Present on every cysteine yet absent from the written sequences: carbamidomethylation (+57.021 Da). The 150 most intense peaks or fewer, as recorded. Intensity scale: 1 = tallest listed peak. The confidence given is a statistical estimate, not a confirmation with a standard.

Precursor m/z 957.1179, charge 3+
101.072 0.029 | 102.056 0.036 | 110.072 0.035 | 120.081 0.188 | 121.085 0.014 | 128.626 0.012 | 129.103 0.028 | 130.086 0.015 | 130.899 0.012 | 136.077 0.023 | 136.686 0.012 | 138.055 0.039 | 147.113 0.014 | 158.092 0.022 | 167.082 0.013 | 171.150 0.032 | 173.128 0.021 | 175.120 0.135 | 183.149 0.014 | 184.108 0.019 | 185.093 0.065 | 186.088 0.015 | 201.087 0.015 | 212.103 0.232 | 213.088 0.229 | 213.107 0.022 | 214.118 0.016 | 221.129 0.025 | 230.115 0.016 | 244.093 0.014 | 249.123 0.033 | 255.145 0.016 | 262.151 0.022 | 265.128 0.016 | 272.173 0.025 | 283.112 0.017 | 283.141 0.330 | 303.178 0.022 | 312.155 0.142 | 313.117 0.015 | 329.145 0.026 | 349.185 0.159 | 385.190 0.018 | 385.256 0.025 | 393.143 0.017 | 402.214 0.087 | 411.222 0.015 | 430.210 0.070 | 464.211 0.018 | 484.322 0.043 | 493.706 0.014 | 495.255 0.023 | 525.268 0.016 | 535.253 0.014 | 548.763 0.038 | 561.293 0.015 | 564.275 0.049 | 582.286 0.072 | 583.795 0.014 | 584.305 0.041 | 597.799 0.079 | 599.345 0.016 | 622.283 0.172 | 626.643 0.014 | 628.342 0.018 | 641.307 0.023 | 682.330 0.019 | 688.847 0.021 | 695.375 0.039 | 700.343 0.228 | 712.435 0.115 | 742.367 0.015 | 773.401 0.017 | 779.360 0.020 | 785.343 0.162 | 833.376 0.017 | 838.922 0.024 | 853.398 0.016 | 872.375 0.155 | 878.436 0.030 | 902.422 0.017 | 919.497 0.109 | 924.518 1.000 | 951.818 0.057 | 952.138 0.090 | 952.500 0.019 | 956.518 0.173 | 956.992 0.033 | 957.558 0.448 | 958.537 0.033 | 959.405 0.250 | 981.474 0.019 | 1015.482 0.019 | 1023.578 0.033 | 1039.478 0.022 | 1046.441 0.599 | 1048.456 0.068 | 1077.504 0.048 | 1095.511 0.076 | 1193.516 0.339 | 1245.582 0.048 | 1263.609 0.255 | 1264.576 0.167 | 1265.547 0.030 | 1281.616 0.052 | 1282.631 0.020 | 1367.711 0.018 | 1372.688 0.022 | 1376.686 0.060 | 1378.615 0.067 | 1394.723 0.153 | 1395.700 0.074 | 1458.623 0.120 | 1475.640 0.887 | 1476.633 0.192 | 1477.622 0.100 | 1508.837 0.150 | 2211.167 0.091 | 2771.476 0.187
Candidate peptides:
- FTISHNPPSNVSLPNAFSSSYSADSSR, almost certain
PTMs: none; Elemental formula: C124H185N35O44; Calculated monoisotopic mass: 2868.3315 Da; Error: +0.1 ppm; Intensity explained: 56%; Backbone bonds with an ion: 18 of 26; Protein's organism: Trypanosoma brucei; Precursor neutral mass: 2868.332 Da; Stretches of unproven order: F1-T2, I3-N6, P7-S9, P14-A16
Fragment assignments: 110.072 imm H, 120.081 imm F, 121.085 imm F iso1, 136.077 imm Y, 158.092 y1-NH3, 167.082 int. PS-H2O, 175.120 y1, 184.108 int. NP-CO, 185.093 int. PS, 186.088 int. NA, 212.103 int. NP, 213.107 int. NP iso1, 214.118 int. NV, 221.129 a2, 249.123 b2, 262.151 y2, 283.141 int. PNA, 349.185 y3, 430.210 int. PNAF, 464.211 y4, 495.255 int. PPSNV, 535.253 y5, 582.286 int. PPSNVS, 597.799 b11++, 622.283 y6, 641.307 b12++, 682.330 b6-H2O, 688.847 b13-H2O++, 700.343 b6, 785.343 y7, 838.922 b16++, 872.375 y8, 959.405 y9, 981.474 b9, 1046.441 y10, 1077.504 b10-H2O, 1095.511 b10, 1193.516 y11, 1245.582 y24-H2O++, 1263.609 b12-H2O, 1264.576 b12-NH3, 1281.616 b12, 1376.686 b13-H2O, 1394.723 b13, 1458.623 y14-NH3, 1475.640 y14, 1476.633 y14 iso1

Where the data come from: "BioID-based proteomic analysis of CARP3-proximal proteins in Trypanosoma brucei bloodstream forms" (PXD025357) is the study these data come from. The analysed material came from Trypanosoma brucei. Sample conditions: material: cells; time: bloodstream form. Proteins were subjected to digestion with trypsin. Mass spectrometer: Q Exactive. The software merged each recognised isotope cluster into one peak at charge 1.